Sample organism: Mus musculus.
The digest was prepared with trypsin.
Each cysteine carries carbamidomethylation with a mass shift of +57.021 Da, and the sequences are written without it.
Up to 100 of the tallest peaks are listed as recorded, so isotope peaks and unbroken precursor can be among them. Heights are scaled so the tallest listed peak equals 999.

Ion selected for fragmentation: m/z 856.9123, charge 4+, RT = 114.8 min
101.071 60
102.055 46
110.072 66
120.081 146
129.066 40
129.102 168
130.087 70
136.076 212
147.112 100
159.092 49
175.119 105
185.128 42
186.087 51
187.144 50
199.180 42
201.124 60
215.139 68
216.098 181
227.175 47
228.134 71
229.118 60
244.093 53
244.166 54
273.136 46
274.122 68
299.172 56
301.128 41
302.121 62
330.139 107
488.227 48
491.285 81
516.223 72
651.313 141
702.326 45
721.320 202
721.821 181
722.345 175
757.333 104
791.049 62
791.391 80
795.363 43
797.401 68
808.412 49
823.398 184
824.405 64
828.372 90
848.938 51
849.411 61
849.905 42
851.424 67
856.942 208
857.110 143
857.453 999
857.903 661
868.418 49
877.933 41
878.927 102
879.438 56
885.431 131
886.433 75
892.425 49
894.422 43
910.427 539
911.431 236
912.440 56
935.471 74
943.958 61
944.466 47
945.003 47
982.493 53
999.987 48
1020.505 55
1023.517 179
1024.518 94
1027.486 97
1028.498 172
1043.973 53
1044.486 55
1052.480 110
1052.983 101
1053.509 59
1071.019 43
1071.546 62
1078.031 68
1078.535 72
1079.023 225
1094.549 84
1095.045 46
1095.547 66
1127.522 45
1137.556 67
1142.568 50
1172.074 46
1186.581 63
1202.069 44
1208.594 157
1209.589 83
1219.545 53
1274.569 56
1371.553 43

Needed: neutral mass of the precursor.
Multiplying (m/z − 1.00728) by 4 gives a neutral mass of 3423.620 Da.

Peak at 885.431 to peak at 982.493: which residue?
For a gap of 97.062, the match is proline (P), with residue mass 97.053.

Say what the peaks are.
147.112 [y1]; 491.285 [y5]; 651.313 [y6]; 722.345 [y7]; 823.398 [y8]; 910.427 [y9]; 1023.517 [y10]; 1094.549 [y11]; 1208.594 [y12]; 216.098 [b2]; 330.139 [b3]; 516.223 [b4]; 885.431 [b7]; 982.493 [b8]; 849.411 [b14²⁺]; 1052.480 [b17²⁺]; 129.102 [y1-H2O]; 130.087 [y1-NH3]; 892.425 [y9-H2O]; 868.418 [b7-NH3]; 1043.973 [b17-NH3²⁺]; 488.227 [a4]; 299.172 [internal-INA]; 101.071 [immonium Q]; 102.055 [immonium E]; 136.076 [immonium Y]; 159.092 [immonium W]; 824.405 [y8 13C]; 849.905 [b14²⁺ 13C]; 886.433 [b7 13C]; 911.431 [y9 13C]; 912.440 [y9 13C2]; 1024.518 [y10 13C]; 1052.983 [b17²⁺ 13C]; 1095.547 [y11 13C]; 1209.589 [y12 13C]

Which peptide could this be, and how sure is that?
TNNWVNRPPTLM[+15.9949]EQYNEINAISTACSSGLK - 0.99

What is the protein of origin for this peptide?
Aminopeptidase N (Anpep, P97449), residues 736 to 765.

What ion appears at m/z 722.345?
Identity of m/z 722.345: y7 - the last 7 residues (ACSSGLK), charge 1+.

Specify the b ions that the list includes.
b2, b3, b4, b7, b8, b14 and b17.